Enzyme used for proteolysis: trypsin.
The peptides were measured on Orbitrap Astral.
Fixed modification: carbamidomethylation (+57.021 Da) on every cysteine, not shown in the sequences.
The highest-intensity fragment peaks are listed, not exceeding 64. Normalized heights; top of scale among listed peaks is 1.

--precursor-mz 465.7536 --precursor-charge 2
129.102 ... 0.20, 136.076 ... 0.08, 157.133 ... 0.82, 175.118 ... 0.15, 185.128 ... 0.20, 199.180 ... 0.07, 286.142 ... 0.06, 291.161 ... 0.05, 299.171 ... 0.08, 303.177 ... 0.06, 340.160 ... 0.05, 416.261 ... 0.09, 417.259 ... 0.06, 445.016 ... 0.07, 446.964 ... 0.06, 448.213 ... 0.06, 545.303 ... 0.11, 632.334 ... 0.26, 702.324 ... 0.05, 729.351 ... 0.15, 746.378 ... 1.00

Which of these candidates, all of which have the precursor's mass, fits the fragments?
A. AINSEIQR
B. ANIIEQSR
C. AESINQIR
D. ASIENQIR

Choose A, AINSEIQR.

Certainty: high
Annotated peaks: 157.133 = a2+, 175.118 = y1+, 185.128 = b2+, 299.171 = b3+, 303.177 = y2+, 416.261 = y3+, 545.303 = y4+, 632.334 = y5+, 729.351 = y6-NH3+, 746.378 = y6+